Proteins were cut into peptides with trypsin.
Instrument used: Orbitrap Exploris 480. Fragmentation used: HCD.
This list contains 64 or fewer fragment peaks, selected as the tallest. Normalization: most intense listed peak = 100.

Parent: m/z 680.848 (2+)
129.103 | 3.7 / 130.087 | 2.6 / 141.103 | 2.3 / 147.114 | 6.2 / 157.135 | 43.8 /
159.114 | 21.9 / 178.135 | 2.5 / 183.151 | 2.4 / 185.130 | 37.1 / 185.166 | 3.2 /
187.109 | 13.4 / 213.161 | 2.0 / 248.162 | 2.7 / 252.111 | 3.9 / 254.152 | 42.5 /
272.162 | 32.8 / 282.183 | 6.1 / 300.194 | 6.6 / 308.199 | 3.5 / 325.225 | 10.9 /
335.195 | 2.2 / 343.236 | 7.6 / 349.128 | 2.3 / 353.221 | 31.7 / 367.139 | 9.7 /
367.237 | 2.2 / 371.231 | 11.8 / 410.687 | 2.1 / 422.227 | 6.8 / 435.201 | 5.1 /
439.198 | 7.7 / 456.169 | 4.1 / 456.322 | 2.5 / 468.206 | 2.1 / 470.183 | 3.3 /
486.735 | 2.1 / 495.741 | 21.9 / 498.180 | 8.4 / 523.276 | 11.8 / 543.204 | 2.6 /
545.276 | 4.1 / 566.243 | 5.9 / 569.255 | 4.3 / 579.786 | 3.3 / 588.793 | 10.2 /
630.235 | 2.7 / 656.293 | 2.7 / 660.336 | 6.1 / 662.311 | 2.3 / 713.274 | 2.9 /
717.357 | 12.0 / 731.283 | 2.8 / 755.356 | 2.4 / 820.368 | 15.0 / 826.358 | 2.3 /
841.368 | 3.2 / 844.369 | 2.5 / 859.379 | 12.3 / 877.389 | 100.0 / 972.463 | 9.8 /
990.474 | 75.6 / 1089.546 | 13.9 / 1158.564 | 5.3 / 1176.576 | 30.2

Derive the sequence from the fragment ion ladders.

The precursor sits at m/z 680.848 with charge 2+, so the neutral mass is 1359.681 Da.

In the y series, reading runs from the C-terminus and begins at water plus a proton (19.018):
y1 147.114: +128.096 = K
y2 248.162: +101.048 = T
y3 335.195: +87.033 = S
y4 422.227: +87.032 = S
y5 523.276: +101.049 = T
y6 660.336: +137.060 = H
y7 717.357: +57.021 = G
y8 820.368: +103.011 = C
y9 877.389: +57.021 = G
y10 990.474: +113.085 = L/I
y11 1089.546: +99.072 = V
y12 1176.576: +87.030 = S
From the last y ion to the intact peptide (MH+): 184.11 = tentatively A + L/I, order unknown

b ladder (N-terminus first), start = proton (1.007):
b2 185.130: +184.123 = tentatively A + L/I, order unknown
b3 272.162: +87.032 = S
b4 371.231: +99.069 = V

These singly charged ions give only part of the sequence: {184.123}SVLGCGHTSSTK. L is written for L/I.

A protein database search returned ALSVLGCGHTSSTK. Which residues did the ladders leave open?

184.123: AL, 184.121 by calculation
Peptide mass: 1359.682 Da (calculated).

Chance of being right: 0.99
Peak labels: {"147.11": "y1", "248.16": "y2", "335.20": "y3", "422.23": "y4", "523.28": "y5", "660.34": "y6", "717.36": "y7", "820.37": "y8", "410.69": "y8²⁺", "877.39": "y9", "439.20": "y9²⁺", "990.47": "y10", "495.74": "y10²⁺", "1089.55": "y11", "545.28": "y11²⁺", "1176.58": "y12", "588.79": "y12²⁺", "185.13": "b2", "272.16": "b3", "371.23": "b4", "129.10": "y1-H2O", "130.09": "y1-NH3", "859.38": "y9-H2O", "972.46": "y10-H2O", "486.74": "y10-H2O²⁺", "1158.56": "y12-H2O", "579.79": "y12-H2O²⁺", "254.15": "b3-H2O", "353.22": "b4-H2O", "157.14": "a2", "343.24": "a4", "159.11": "int. SV-CO", "185.17": "int. VL-CO", "187.11": "int. SV", "213.16": "int. VL", "282.18": "int. LSV-H2O", "300.19": "int. LSV"}